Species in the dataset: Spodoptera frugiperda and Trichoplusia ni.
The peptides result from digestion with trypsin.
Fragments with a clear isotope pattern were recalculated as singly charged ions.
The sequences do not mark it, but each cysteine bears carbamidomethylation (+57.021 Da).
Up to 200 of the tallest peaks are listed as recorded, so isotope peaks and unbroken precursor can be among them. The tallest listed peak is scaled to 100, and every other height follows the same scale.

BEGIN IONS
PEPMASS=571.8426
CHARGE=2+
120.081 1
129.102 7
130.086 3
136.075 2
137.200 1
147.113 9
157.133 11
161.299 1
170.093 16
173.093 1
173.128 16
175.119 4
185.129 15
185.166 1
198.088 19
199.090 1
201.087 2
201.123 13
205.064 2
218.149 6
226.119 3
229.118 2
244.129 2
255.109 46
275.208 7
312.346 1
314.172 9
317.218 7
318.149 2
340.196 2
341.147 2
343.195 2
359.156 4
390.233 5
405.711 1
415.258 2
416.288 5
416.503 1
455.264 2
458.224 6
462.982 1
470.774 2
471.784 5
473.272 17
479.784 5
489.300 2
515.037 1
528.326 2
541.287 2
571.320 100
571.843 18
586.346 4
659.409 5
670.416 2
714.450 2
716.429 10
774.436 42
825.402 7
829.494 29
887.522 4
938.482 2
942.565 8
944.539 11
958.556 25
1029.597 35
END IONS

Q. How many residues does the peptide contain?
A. A total of 10 residues.

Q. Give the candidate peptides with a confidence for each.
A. IAELNLVDKK (firm, 99%)

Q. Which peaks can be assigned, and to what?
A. y1 147.113; y2 275.208; y3 390.233; y4 489.300; y6 716.429; y7++ 415.258; y8 958.556; y8++ 479.784; y9 1029.597; b2 185.129; b3 314.172; y1-H2O 129.102; y1-NH3 130.086; y8-H2O++ 470.774; a2 157.133; p++ 571.843; internal VDK 343.195

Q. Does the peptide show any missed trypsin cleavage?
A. 1 in total, after K9.

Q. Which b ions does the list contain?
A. b2 and b3.

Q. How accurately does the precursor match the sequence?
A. Theory gives m/z 571.8426; the error is then 0.0 ppm.